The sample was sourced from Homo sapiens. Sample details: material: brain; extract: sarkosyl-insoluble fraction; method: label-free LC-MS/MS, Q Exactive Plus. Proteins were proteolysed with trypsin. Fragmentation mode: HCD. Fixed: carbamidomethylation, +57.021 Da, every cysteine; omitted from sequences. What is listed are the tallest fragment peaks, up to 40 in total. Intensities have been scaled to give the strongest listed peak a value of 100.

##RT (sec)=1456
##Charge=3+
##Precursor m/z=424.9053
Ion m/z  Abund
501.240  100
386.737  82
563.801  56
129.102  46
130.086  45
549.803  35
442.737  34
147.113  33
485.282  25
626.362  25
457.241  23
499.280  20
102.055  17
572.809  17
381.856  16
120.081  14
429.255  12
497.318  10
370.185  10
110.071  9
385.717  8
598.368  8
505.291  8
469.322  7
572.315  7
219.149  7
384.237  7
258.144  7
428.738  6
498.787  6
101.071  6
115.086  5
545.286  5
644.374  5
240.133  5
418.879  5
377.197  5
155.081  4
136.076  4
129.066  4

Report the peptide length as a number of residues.
The peptide is 11 residues long.

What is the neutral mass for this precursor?
1271.694 Da, where the mass equals 3 times (m/z − 1.00728).

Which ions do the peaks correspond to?
101.07 [a2], 102.06 [E immonium], 129.07 [b2], 129.10 [y1-H2O], 130.09 [y1-NH3], 147.11 [y1], 258.14 [y2-H2O], 384.24 [LRN internal], 385.72 [b7++], 386.74 [y6++], 442.74 [b8++], 497.32 [LRNI internal], 499.28 [b9++], 501.24 [b5], 563.80 [b10++]

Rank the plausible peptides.
1. GARTDLRNIEK (confidence 0.99)

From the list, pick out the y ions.
y1 and y6.

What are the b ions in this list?
b2, b5, b7, b8, b9 and b10.

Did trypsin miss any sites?
The peptide has 2, after R3 and R7.